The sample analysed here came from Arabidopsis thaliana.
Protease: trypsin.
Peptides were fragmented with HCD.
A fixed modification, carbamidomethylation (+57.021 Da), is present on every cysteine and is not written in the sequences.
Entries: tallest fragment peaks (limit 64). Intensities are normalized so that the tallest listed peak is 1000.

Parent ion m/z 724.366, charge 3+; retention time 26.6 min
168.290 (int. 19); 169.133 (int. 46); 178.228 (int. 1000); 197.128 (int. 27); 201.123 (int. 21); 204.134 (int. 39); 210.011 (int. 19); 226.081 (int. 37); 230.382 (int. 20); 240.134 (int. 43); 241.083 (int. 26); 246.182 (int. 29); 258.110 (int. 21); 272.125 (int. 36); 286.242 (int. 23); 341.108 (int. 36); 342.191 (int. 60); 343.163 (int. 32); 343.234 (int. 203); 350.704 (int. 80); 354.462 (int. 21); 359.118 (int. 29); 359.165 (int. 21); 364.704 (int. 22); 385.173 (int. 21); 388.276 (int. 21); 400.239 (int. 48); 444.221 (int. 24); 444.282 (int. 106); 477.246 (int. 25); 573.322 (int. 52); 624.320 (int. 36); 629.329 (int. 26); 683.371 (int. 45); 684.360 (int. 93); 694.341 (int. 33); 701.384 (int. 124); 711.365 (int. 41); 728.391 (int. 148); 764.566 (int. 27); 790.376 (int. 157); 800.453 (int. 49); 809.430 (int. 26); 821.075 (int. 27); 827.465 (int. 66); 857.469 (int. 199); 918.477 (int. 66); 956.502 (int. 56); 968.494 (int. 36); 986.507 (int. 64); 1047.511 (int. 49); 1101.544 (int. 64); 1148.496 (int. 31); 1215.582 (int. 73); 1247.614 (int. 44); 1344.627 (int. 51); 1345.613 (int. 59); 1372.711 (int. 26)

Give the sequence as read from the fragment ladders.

The precursor at m/z 724.366, charge 3+, has a neutral mass of 2170.076 Da.

Stepping through the y ions from the C-terminus, beginning from water plus a proton (19.018):
y2 246.182: +227.164 = possibly K + V (order not shown)
y3 343.234: +97.052 = P
y4 444.282: +101.048 = T
y5 573.322: +129.040 = E
y6 701.384: +128.062 = Q
y7 800.453: +99.069 = V
y8 857.469: +57.016 = G
y9 986.507: +129.038 = E
y10 1101.544: +115.037 = D
y11 1215.582: +114.038 = N
y12 1344.627: +129.045 = E
Intact peptide (MH+) less the final y ion: 826.46 = an unread stretch

b series, N-terminal end first, starting from the mass of a proton (1.007):
b(n) 629.329: +628.322 = an unread stretch
b(n) 728.391: +99.062 = V
b(n) 827.465: +99.074 = V
b(n) 956.502: +129.037 = E

So far the sequence reads {628.322}VVENDEGVQETP{227.164}, with masses in place of the unread parts.

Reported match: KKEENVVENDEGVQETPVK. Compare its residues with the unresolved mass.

The gap of 628.322 is KKEEN, calculated 628.318.
The gap of 227.164 is VK, calculated 227.163.
Total: 2170.075 Da calculated, 2170.076 Da from the precursor.

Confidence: 0.99
What each peak is: 169.133 int PV-CO, 197.128 int PV, 246.182 y2, 258.110 int QE, 341.108 int END-H2O, 342.191 y6-H2O²⁺, 343.163 int ENV, 343.234 y3, 359.118 int END, 364.704 b6²⁺, 444.282 y4, 573.322 y5, 629.329 b5, 683.371 y6-H2O, 684.360 y6-NH3, 701.384 y6, 711.365 b6-NH3, 728.391 b6, 800.453 y7, 827.465 b7, 857.469 y8, 956.502 b8, 968.494 y9-H2O, 986.507 y9, 1101.544 y10, 1215.582 y11, 1344.627 y12